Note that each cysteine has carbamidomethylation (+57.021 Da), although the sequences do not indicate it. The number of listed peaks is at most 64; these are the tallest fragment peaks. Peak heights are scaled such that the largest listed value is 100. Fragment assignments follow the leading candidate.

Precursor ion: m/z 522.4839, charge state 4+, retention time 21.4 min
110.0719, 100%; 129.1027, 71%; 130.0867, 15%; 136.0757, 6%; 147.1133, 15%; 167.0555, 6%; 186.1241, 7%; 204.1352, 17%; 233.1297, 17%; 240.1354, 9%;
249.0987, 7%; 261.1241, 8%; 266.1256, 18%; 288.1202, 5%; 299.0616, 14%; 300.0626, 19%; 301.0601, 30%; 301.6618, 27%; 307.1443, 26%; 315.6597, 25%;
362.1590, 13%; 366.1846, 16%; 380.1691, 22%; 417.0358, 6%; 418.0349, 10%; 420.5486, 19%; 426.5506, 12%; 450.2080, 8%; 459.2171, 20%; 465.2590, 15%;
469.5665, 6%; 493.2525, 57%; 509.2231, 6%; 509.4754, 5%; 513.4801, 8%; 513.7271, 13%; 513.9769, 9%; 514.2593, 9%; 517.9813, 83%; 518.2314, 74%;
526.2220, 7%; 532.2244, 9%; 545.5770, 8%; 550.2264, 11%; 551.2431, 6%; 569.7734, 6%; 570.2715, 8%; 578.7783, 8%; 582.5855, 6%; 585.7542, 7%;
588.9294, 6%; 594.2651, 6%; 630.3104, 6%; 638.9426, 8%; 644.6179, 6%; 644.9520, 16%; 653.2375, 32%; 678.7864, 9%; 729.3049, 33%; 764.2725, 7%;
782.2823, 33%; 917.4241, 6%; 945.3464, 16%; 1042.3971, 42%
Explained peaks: 110.07 -> imm. H, 136.08 -> imm. Y, 249.10 -> b2-NH3, 266.13 -> b2, 288.12 -> int. TGE, 517.98 -> prec-NH3^4+, 518.23 -> prec-NH3^4+ isotope, 532.22 -> y13^3+, 585.75 -> y9^2+, 653.24 -> y5, 678.79 -> y11^2+, 729.30 -> y12^2+, 764.27 -> y6-H2O, 782.28 -> y6, 917.42 -> b15-NH3^2+, 945.35 -> y7, 1042.40 -> y8
Best match: HQLIHTGEKPYECKECG isolated at M+1
Match probability: 0.90
Modified residues: only the fixed ones | Chemical formula: C88H136N26O29S2 | Monoisotopic mass: 2084.9408 Da | Backbone bonds with an ion: 9 of 16 | Source protein: Zinc finger protein 10 (ZNF10, P21506) | Location: 283-299 | Protein's organism: Homo sapiens | Order not shown by the fragments: H1-Q2, G7-E8, C13-G17

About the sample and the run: organism=Homo sapiens. For these spectra the fragmentation method was HCD.